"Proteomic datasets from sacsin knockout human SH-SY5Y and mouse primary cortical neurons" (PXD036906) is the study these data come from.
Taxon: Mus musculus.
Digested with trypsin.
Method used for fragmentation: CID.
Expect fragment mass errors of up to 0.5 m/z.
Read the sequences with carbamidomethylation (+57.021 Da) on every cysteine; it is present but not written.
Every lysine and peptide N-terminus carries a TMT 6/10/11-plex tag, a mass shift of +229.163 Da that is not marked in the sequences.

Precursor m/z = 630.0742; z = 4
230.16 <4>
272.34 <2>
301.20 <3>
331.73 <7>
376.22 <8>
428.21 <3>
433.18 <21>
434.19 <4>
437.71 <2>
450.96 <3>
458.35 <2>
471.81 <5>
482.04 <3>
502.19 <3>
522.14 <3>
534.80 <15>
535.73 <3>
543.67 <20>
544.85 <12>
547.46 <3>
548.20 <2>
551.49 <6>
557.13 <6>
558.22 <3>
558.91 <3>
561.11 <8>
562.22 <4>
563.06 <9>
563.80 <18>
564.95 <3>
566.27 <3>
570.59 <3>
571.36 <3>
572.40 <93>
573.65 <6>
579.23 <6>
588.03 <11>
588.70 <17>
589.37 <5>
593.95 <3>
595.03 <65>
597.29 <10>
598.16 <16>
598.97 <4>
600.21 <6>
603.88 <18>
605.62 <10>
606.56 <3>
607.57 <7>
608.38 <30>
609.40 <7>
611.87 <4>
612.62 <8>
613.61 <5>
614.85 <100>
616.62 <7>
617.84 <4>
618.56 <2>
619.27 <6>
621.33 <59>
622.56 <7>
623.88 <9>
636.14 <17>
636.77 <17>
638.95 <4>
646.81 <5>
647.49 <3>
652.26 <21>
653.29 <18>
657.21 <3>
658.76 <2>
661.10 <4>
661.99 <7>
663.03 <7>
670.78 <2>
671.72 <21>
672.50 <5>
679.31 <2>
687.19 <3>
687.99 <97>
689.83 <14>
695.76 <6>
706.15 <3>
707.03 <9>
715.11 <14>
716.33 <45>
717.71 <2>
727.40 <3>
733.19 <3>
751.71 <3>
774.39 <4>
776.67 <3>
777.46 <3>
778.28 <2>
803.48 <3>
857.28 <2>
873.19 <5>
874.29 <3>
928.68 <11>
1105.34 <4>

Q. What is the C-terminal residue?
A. K, that is, lysine.

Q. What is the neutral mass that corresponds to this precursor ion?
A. 2516.268 Da, from (m/z − 1.00728) × 4.

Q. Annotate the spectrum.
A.
376.22 y1
433.18 y2
572.40 y10++
636.77 y12++
671.72 y13++
301.20 b1
623.88 b10++
652.26 b11++
687.99 b12++
716.33 b13++
928.68 b18++
434.19 y2 isotope

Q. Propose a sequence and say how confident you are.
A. APCVSESQSAGAGPANAATQGK
Est. probability: 0.99